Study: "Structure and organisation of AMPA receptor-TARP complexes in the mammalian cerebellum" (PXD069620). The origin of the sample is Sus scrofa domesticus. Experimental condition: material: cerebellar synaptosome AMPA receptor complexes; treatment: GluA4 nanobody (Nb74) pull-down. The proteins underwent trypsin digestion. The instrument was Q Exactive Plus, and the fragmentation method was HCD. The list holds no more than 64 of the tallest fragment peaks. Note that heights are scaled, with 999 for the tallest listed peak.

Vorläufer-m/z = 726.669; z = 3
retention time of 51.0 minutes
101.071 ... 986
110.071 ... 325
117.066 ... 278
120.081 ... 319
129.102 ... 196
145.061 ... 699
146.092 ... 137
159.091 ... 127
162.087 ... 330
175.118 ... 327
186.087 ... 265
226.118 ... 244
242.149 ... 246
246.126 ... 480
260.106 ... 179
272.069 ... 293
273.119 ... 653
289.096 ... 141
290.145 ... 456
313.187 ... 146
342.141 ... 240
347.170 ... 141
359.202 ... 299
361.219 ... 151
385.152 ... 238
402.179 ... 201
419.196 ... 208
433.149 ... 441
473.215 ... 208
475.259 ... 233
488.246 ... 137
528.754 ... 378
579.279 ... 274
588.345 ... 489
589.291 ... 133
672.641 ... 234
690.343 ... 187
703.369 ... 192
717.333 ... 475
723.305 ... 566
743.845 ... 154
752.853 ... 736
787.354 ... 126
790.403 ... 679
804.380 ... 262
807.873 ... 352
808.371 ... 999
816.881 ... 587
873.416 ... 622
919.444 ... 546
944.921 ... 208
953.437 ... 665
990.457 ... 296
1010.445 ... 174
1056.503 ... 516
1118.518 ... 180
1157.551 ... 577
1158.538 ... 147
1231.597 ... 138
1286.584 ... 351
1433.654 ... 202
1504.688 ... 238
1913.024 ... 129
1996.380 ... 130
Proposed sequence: SGQC[Carbamidomethyl]IQAFETHESDINSVR
Reliability: high
Other possibilities: none close
Mods: carbamidomethylation on C4; Molecular formula: C89H140N28O34S; Monoisotopic mass: 2176.9807 Da; Explained intensity: 71%; Bond coverage: 16 of 18; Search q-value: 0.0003; Precursor neutral mass: 2176.985 Da; Stretches of unproven order: S1-G2, S17-V18
Fragment assignments: 101.071: Q immonium | 110.071: H immonium | 117.066: a2 | 120.081: F immonium | 145.061: b2 | 175.118: y1 | 186.087: int. GQ | 242.149: int. IQ | 273.119: b3 | 289.096: int. QC[Carbamidomethyl] | 313.187: int. IQA | 347.170: int. QAF | 361.219: y3 | 402.179: int. QC[Carbamidomethyl]I | 433.149: b4 | 473.215: int. C[Carbamidomethyl]IQA | 475.259: y4 | 528.754: y9++ | 579.279: y10++ | 588.345: y5 | 703.369: y6 | 717.333: y12++ | 743.845: y13-H2O++ | 752.853: y13++ | 790.403: y7 | 807.873: y14-H2O++ | 808.371: y14-NH3++ | 816.881: y14++ | 873.416: y15++ | 919.444: y8 | 944.921: y16-NH3++ | 953.437: y16++ | 1056.503: y9 | 1157.551: y10 | 1286.584: y11 | 1433.654: y12 | 1504.688: y13